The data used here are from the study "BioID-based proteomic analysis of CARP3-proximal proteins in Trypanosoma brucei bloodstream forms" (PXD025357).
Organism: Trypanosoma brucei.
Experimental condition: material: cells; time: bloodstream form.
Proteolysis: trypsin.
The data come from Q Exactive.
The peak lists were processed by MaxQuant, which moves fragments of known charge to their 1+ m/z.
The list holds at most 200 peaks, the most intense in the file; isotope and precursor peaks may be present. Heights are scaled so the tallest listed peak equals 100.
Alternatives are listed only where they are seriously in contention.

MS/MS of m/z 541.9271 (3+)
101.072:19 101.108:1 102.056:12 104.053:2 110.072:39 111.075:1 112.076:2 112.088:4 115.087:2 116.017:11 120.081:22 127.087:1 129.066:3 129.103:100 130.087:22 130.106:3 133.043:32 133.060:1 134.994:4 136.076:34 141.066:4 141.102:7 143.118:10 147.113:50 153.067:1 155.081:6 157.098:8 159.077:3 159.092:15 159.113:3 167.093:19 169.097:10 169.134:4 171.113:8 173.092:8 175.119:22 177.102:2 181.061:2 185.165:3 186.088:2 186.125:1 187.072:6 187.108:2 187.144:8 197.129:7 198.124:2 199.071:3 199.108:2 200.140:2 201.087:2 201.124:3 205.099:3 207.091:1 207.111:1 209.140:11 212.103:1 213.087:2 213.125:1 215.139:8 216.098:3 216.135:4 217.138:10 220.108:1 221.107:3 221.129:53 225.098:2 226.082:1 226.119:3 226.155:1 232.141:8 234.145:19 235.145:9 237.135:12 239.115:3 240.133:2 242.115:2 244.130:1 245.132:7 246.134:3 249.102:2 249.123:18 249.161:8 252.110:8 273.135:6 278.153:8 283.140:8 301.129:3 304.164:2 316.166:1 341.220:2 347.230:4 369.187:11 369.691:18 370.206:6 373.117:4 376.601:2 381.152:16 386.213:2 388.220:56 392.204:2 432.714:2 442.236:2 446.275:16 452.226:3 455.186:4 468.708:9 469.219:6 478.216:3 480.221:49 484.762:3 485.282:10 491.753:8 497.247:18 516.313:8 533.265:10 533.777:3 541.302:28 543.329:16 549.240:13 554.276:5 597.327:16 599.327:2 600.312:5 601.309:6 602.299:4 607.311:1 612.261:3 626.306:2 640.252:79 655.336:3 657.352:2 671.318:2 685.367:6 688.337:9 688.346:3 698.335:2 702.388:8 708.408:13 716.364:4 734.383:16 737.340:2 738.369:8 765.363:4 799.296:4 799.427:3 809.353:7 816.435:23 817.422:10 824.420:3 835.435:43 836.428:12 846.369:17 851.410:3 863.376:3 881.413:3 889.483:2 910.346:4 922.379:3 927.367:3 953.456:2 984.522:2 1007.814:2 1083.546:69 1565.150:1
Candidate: H[Carbamidomethyl]GEVC[Carbamidomethyl]PANWKPGSK, probability 35% or [Carbamidomethyl]-HGEVC[Carbamidomethyl]PANWKPGSK, probability 35%
These differ only in where the modification sits.
Observed mass: 1622.759 Da
Marked peaks, assuming the first: immonium K at 101.108, immonium E at 102.056, immonium H at 110.072, immonium H M+1 at 111.075, y1-H2O at 129.103, y1-NH3 at 130.087, y1-H2O M+1 at 130.106, immonium C(cam) at 133.043, y1 at 147.113, immonium W at 159.092, a1 at 167.093, y2-H2O at 216.135, y2 at 234.145, int PGS at 242.115, b2 at 252.110, int PAN at 283.140, y4-H2O at 370.206, b3 at 381.152, y4 at 388.220, a4 at 452.226, int PANW at 469.219, b4 at 480.221, y5 at 516.313, a5 at 612.261, b5 at 640.252, y6-NH3 at 685.367, y6 at 702.388, y7 at 816.435, b8 at 922.379, y9 at 984.522